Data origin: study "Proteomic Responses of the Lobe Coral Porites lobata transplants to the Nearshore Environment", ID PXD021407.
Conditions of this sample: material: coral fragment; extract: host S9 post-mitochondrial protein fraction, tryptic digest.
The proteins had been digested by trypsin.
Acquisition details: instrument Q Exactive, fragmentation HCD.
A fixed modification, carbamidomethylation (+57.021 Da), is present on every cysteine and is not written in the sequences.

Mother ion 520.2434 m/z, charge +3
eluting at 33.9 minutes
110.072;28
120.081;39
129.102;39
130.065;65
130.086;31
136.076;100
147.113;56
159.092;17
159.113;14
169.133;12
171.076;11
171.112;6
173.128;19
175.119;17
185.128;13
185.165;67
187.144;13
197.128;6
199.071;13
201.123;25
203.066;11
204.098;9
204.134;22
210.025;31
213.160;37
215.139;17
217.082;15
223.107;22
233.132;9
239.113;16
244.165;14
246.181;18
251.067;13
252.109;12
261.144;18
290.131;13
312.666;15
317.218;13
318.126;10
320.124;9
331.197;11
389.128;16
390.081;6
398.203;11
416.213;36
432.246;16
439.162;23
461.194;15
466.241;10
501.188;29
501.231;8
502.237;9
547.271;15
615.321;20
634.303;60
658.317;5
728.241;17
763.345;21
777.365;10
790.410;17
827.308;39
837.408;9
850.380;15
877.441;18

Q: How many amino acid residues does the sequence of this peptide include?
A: Its length is 14 residues.

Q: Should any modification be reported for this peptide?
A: No modifications to list.

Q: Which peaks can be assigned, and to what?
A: 147.113 = y1 | 246.181 = y2 | 317.218 = y3 | 159.113 = y3 2+ | 432.246 = y4 | 547.271 = y5 | 634.303 = y6 | 763.345 = y7 | 850.380 = y8 | 215.139 = b2 | 466.241 = b4 | 129.102 = y1-H2O | 130.086 = y1-NH3 | 197.128 = b2-H2O | 187.144 = a2 | 389.128 = internal SDDA | 110.072 = Imm-H | 159.092 = Imm-W

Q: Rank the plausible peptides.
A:
1. LTHNWGSESDDAVK (secure, 99%)

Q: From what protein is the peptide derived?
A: lactoylglutathione lyase (PLOB_00008721, A0ABN8QT14), residues 93 to 106.

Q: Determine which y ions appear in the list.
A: y1, y2, y3, y4, y5, y6, y7 and y8.